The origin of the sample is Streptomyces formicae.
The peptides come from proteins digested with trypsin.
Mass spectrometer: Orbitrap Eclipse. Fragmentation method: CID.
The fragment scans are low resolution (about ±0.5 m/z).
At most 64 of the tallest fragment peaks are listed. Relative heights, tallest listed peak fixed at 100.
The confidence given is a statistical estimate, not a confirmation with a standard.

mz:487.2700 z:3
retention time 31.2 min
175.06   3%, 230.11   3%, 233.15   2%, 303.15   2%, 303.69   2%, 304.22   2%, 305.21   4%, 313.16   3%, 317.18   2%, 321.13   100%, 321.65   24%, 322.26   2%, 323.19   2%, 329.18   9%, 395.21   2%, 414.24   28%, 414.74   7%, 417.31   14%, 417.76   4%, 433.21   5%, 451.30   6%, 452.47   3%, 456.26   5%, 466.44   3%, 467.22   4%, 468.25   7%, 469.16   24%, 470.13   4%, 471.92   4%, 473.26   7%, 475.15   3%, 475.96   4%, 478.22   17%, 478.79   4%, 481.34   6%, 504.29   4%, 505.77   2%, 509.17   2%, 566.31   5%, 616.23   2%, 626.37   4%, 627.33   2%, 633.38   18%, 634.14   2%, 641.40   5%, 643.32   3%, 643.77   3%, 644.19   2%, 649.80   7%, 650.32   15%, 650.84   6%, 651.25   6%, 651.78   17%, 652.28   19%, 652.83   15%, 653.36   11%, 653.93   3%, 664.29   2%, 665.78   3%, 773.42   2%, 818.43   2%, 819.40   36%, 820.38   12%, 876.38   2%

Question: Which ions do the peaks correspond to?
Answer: 175.06 [y1] | 321.13 [y6++] | 329.18 [y3] | 414.24 [y8++] | 433.21 [b1] | 478.79 [y9++] | 504.29 [b2] | 633.38 [b3] | 641.40 [y6] | 643.32 [b10++] | 819.40 [b5] | 820.38 [b5 isotope] | 876.38 [b6]

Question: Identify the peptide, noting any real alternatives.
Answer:
#1 (+304.21)-QAEADGVRPGR	99%

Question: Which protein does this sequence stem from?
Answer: Putative DNA-binding protein (KY5_5984c, A0A291QHC9), residues 337 to 347 (not unique: other genes encoding it, 1).

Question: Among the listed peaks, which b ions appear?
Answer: b1, b2, b3, b5, b6 and b10.

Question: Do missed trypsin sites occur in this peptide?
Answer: No.